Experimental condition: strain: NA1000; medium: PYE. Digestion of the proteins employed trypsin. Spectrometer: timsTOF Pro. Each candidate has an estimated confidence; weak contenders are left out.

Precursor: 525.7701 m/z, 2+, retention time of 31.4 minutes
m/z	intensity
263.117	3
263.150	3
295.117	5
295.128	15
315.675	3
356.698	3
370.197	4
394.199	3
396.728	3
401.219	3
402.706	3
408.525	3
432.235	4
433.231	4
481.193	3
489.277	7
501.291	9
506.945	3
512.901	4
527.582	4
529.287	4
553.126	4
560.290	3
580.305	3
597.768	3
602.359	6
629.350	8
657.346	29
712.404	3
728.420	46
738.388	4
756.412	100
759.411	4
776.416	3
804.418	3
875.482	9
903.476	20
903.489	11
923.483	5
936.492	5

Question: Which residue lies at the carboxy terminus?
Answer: Residue: glutamate (E).

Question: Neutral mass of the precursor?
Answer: Applying (m/z − 1.00728) × 2 yields 1049.526 Da.

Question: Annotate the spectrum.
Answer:
mz,ion
295.128,y(2) +FE
394.199,y(3) +V
432.235,b(4)
529.287,b(5) +P
657.346,b(6) +Q
756.412,b(7) +V
903.489,b(8) +F
370.197,b(7)-NH3 2+
501.291,a(5)
629.350,a(6)
728.420,a(7)
875.482,a(8)

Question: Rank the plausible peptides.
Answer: GAFRPQVFE
Estimated probability: 99%